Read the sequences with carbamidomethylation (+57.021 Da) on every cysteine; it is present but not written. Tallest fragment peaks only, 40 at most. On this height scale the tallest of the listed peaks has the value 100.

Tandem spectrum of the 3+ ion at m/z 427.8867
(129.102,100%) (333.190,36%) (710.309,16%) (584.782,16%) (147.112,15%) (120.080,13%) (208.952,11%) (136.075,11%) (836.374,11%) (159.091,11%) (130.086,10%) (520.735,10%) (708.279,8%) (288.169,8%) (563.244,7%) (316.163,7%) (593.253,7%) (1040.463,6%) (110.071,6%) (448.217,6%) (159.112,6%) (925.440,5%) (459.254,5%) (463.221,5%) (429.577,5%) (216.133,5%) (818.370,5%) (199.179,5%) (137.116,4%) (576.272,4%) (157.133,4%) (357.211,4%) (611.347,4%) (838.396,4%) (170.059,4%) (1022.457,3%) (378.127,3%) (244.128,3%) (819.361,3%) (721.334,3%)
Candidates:
- IKDSKFDDWK | 0.99
Modifications: none; Formula: C59H88N14O18; Calculated monoisotopic mass: 1280.6401 Da; Share of listed intensity explained: 73%; Backbone bonds with an ion: 8 of 9; Precursor neutral mass: 1280.638 Da; Order not shown by the fragments: S4-K5
What each peak is: 120.08 = F immonium | 129.10 = y1-H2O | 130.09 = y1-NH3 | 147.11 = y1 | 159.09 = W immonium | 216.13 = int SK | 244.13 = int KD | 316.16 = y2-NH3 | 333.19 = y2 | 357.21 = b3 | 378.13 = int FDD | 448.22 = y3 | 459.25 = int KDSK | 463.22 = y7^2 | 520.74 = y8^2 | 563.24 = y4 | 576.27 = y9-NH3^2 | 584.78 = y9^2 | 710.31 = y5 | 925.44 = y7 | 1022.46 = y8-H2O | 1040.46 = y8

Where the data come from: Sample from Homo sapiens. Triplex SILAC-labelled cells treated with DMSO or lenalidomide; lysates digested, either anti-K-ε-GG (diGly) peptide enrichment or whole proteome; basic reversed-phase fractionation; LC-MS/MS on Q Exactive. Sample conditions: extract: whole proteome; method: triplex SILAC (light/medium/heavy), basic reversed-phase fractionation, Q Exactive; silac mix: light lenalidomide 1 uM, medium lenalidomide 10 uM, heavy DMSO; fraction: 22. Digest: trypsin. Precursor fragmentation: HCD.